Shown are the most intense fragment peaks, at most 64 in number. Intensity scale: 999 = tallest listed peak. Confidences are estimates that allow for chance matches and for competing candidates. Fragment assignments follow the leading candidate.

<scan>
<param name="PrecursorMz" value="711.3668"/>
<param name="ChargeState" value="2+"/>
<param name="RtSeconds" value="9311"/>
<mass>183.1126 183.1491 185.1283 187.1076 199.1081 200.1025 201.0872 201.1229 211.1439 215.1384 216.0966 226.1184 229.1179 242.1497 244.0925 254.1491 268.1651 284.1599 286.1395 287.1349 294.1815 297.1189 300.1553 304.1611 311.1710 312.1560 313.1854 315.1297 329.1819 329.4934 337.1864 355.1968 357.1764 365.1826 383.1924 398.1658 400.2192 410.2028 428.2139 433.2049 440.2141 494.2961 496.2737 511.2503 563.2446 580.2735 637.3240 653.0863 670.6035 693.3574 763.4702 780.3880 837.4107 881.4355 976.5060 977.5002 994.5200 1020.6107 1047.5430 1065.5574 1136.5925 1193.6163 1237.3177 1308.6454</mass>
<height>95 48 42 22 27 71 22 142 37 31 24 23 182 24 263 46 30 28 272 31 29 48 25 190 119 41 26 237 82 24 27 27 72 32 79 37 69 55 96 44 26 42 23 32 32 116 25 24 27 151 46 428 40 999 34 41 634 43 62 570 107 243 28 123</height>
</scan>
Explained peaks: [(304.1611, "y2 +ER"), (433.2049, "y3 +E"), (580.2735, "y4 +F"), (693.3574, "y5 +L"), (780.3880, "y6 +S"), (881.4355, "y7 +T"), (994.5200, "y8 +L"), (1065.5574, "y9 +A"), (1136.5925, "y10 +A"), (1193.6163, "y11 +G"), (1308.6454, "y12 +D"), (229.1179, "b2 +LD"), (286.1395, "b3 +G"), (357.1764, "b4 +A"), (428.2139, "b5 +A"), (287.1349, "y2-NH3"), (563.2446, "y4-NH3"), (976.5060, "y8-H2O"), (977.5002, "y8-NH3"), (1047.5430, "y9-H2O"), (410.2028, "b5-H2O"), (201.1229, "a2"), (329.1819, "a4"), (400.2192, "a5"), (185.1283, "int(AL)"), (200.1025, "int(GAA)"), (215.1384, "int(LT)"), (244.0925, "int(DGA)"), (313.1854, "int(GAAL)"), (315.1297, "int(DGAA)")]
Ranking:
* LDGAALTSLFEER [almost certain]
Modifications: none; Formula: C62H100N16O22; Monoisotopic mass: 1420.7198 Da; Matched intensity: 81%; Bonds covered: 11 of 12; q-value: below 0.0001; Protein's organism: Chlorobaculum tepidum

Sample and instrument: The sample was obtained from Chlorobaculum tepidum TLS. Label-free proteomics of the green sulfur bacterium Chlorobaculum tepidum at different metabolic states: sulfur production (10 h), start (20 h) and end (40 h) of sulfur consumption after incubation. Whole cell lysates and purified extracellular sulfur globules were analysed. Sample details: material: whole cell lysate; time: 40 hours post incubation. enzyme=trypsin. The peptide ions were fragmented by HCD.